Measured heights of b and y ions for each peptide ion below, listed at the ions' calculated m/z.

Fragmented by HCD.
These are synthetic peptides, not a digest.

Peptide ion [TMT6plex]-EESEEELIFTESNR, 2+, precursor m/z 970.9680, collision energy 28
175.119	51	y1
289.162	10	y2
359.213	83	b1
376.194	100	y3
488.255	89	b2
505.237	22	y4
575.287	25	b3
606.284	44	y5
704.330	50	b4
753.353	74	y6
833.373	55	b5
866.437	37	y7
979.521	48	y8
1075.499	86	b7
1108.563	33	y9
1188.583	85	b8
1237.606	22	y10
1335.652	23	b9
1366.649	10	y11
1436.699	11	b10
1453.681	26	y12
1582.723	14	y13
1766.817	6	b13

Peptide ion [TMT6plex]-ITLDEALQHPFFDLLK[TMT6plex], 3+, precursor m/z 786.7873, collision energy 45
343.254	40	b1
376.276	60	y1
444.302	36	b2
489.360	35	y2
557.386	21	b3
602.444	32	y3
672.413	97	b4
717.471	16	y4
801.456	100	b5
864.539	13	y5
872.493	81	b6
985.577	21	b7
1011.608	5	y6
1108.660	8	y7
1113.635	8	b8

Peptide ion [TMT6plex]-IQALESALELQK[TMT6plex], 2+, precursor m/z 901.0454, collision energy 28
343.254	100	b1
376.276	50	y1
471.313	50	b2
617.418	50	y3
784.477	50	b5

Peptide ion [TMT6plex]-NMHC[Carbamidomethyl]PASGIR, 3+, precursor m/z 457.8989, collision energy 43
175.119	24	y1
288.203	1	y2
300.677	2	y6 2+
306.660	5	b3 2+
344.213	100	b1
345.224	17	y3
386.675	2	b4 2+
432.257	16	y4
475.254	82	b2
503.294	22	y5
600.346	40	y6
612.313	14	b3
760.377	5	y7
772.343	1	b4

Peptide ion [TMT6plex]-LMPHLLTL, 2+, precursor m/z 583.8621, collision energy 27
233.150	8	y2
343.254	2	b1
346.234	4	y3
354.707	80	b4 2+
411.249	100	b5 2+
459.318	1	y4
467.791	58	b6 2+
474.295	8	b2
518.315	28	b7 2+
571.348	3	b3
693.429	1	y6
708.406	16	b4
821.490	8	b5
934.575	2	b6

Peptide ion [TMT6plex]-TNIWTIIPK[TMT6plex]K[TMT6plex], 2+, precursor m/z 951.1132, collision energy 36
331.218	9	b1
376.276	13	y1
445.261	24	b2
528.881	2	y5 2+
558.345	30	b3
579.405	2	y6 2+
733.534	4	y2
744.424	17	b4
763.479	3	b9 2+
786.008	2	y9 2+
830.586	100	y3
845.472	25	b5
943.670	27	y4
958.556	28	b6
1056.755	10	y5
1071.640	30	b7
1157.802	19	y6
1343.881	17	y7
1456.966	2	y8
1571.009	2	y9

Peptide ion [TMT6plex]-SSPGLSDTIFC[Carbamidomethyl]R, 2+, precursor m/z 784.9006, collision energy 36
175.119	39	y1
317.202	42	b1
335.150	4	y2
404.234	60	b2
482.218	10	y3
558.308	13	b4
595.302	12	y4
671.393	23	b5
696.350	100	y5
758.425	12	b6
811.377	9	y6
873.452	62	b7
898.409	17	y7
974.499	35	b8
1068.514	16	y9
1087.583	22	b9
1165.567	65	y10
1234.652	11	b10
1252.599	29	y11

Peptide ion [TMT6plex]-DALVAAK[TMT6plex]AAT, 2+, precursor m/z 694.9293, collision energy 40
345.197	69	b1
416.234	77	b2
529.318	100	b3
564.363	42	b7 2+
599.882	30	b8 2+
619.398	16	y4
628.387	66	b4
635.400	17	b9 2+
690.435	18	y5
699.424	45	b5
761.472	26	y6
770.461	27	b6
860.540	15	y7
973.624	11	y8
1044.661	14	y9

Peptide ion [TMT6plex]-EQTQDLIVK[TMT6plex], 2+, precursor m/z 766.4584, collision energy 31
359.213	37	b1
376.276	82	y1
475.344	54	y2
487.271	24	b2
588.319	17	b3
588.428	22	y3
701.512	77	y4
716.378	19	b4
816.539	21	y5
831.405	100	b5
1045.646	20	y7
1057.573	48	b7
1156.641	44	b8
1173.704	19	y8